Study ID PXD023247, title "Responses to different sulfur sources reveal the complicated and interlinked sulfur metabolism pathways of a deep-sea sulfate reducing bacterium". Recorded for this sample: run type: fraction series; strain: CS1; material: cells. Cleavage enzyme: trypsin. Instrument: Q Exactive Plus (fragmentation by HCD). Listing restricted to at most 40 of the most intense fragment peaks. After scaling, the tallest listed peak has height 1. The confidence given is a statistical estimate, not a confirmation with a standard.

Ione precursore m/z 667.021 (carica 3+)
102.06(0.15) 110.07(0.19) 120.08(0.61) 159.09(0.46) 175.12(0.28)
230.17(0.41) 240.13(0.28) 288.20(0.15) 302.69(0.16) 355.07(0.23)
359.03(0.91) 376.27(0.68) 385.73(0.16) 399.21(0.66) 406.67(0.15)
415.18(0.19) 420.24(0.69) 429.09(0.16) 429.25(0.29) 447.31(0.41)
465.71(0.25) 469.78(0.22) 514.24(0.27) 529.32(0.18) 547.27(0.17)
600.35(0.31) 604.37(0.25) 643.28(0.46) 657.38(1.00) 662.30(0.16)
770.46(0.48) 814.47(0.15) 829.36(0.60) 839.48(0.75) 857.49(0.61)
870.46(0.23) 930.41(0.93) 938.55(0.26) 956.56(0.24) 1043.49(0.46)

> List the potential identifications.
(+229.16)-IDAAGLSVLTWEDHSR
Estimated confidence: 99%
Also possible: none

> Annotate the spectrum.
imm(E) = 102.06, imm(H) = 110.07, imm(W) = 159.09, y1 = 175.12, whole tag = 230.17, y3 = 399.21, y6-NH3++ = 406.67, y6++ = 415.18, y7++ = 465.71, y4 = 514.24, b3 = 529.32, b4 = 600.35, y5 = 643.28, b5 = 657.38, b6 = 770.46, y6 = 829.36, b7-H2O = 839.48, b7 = 857.49, y7 = 930.41, b8-H2O = 938.55, b8 = 956.56, y8 = 1043.49

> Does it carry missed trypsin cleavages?
There are none.